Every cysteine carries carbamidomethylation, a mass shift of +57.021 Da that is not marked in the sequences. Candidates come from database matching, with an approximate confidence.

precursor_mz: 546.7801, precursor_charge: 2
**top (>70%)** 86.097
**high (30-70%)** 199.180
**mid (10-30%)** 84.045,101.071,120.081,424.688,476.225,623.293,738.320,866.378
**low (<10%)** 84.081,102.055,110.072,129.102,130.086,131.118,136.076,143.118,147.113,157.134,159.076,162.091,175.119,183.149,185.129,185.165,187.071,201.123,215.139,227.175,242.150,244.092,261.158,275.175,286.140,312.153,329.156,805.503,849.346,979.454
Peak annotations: y1 +R (175.119); y5 (623.293); y8 +NEL (979.454); y4-H2O (476.225); y7-NH3^2 (424.688); immonium E-H2O (84.045); immonium L/I (86.097); immonium E (102.055)
Likeliest peptide: LNELEAM(+15.99)TR
Estimated probability: 35%

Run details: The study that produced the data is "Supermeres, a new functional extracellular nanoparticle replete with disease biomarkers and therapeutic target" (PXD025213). Origin (species): Homo sapiens. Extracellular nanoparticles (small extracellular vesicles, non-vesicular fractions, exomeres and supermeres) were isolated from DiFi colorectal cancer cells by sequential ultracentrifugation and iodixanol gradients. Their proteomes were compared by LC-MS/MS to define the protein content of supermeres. The peptides come from proteins digested with trypsin. Run on Q Exactive Plus, fragmented with HCD.